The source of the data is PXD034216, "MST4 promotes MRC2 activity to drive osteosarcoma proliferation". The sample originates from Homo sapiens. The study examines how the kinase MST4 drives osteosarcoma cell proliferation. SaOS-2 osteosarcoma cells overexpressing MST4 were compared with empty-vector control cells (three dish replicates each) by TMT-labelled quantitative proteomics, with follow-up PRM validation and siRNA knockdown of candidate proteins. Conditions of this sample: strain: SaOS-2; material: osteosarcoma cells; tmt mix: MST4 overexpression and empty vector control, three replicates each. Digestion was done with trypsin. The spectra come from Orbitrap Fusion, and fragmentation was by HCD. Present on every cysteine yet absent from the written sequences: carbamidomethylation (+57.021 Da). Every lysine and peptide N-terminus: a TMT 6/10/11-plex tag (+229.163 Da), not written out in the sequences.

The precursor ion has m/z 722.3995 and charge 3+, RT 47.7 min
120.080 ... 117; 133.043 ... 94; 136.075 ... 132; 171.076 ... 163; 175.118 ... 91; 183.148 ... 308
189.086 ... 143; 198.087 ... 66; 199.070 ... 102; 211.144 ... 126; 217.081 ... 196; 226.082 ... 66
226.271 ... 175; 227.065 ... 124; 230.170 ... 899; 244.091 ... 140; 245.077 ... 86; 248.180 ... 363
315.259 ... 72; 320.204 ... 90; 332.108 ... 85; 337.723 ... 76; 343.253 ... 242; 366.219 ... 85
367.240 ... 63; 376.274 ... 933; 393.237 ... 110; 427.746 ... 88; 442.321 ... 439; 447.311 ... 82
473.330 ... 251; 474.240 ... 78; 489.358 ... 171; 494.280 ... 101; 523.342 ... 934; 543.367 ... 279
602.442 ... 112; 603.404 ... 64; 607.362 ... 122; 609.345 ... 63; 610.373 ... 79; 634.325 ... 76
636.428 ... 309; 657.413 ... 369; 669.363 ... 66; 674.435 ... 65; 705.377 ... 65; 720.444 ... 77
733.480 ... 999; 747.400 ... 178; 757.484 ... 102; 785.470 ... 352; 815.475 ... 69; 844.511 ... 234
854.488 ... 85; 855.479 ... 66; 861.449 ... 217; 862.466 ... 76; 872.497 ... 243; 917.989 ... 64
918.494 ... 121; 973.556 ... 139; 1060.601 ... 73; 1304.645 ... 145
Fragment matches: y1 376.274, y2 523.342, y3 636.428, y4 733.480, y4 2+ 367.240, b1 343.253, b2 442.321, b3 543.367, b4 657.413, b5 785.470, b6 872.497, b7 973.556, b10 1304.645, y5-NH3 844.511, b6-H2O 854.488, b6-NH3 855.479, a1 315.259, int(ST-H2O) 171.076, int(PL-CO) 183.148, int(ST) 189.086, int(SE-H2O) 199.070, int(PL) 211.144, int(SE) 217.081, int(ED-H2O) 227.065, int(DQ) 244.091, int(ED) 245.077, int(SED) 332.108, immonium F 120.080, cleaved tag 230.170
Likeliest peptide: LVTNQSTSEDQPLFK
Estimated confidence: high
Elemental formula: C90[13C]8H159N21[15N]2O31
Monoisotopic mass: 2164.1781 Da
Cleavages seen: 12 of 14
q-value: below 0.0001
Source protein: Centrosomal P4.1-associated protein (CPAP, Q9HC77)
Neutral mass: 2164.177 Da